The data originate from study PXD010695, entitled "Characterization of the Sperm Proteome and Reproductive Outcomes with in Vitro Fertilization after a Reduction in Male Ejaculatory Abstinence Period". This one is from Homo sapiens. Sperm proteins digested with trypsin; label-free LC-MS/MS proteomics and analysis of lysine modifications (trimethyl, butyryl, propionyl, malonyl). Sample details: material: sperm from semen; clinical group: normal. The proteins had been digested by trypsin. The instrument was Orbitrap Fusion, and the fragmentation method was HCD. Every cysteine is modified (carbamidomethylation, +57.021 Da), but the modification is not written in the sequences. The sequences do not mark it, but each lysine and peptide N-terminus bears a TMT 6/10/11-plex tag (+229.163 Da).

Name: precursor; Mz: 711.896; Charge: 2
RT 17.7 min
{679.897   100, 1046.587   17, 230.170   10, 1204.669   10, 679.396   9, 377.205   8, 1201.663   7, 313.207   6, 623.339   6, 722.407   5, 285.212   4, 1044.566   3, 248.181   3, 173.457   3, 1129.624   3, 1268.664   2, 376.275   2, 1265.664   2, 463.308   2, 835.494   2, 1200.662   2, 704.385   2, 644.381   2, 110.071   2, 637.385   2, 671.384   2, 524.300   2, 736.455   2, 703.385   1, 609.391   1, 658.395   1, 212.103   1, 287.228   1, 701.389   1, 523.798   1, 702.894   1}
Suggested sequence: M(+15.99)PNIVCSK
Assignment confidence: firm, 99%
Modifications: oxidation on M1
Matched intensity: 71%
Bonds covered: 6 of 7
From protein: L-lactate dehydrogenase A-like 6B (LDHAL6B, Q9BYZ2)
Location: 123-130
Order taken from the database: P2-N3
Marked peaks:
{679.897   100 (precursor-64(2+)), 1046.587   17 (y7), 230.170   10 (cleaved tag), 1204.669   10 (unknown), 679.396   9 (unknown), 377.205   8 (b1), 1201.663   7 (unknown), 313.207   6 (unknown), 623.339   6 (y3), 722.407   5 (y4), 285.212   4 (unknown), 1044.566   3 (unknown), 248.181   3 (unknown), 173.457   3 (unknown), 1129.624   3 (unknown), 1268.664   2 (unknown), 376.275   2 (y1), 1265.664   2 (unknown), 463.308   2 (y2), 835.494   2 (y5), 1200.662   2 (unknown), 704.385   2 (unknown), 644.381   2 (unknown), 110.071   2 (unknown), 637.385   2 (b4-64), 671.384   2 (unknown), 524.300   2 (b3-64), 736.455   2 (b5-64), 703.385   1 (precursor-17(2+)), 609.391   1 (unknown), 658.395   1 (unknown), 212.103   1 (unknown), 287.228   1 (unknown), 701.389   1 (b4), 523.798   1 (y7(2+)), 702.894   1 (precursor-18(2+))}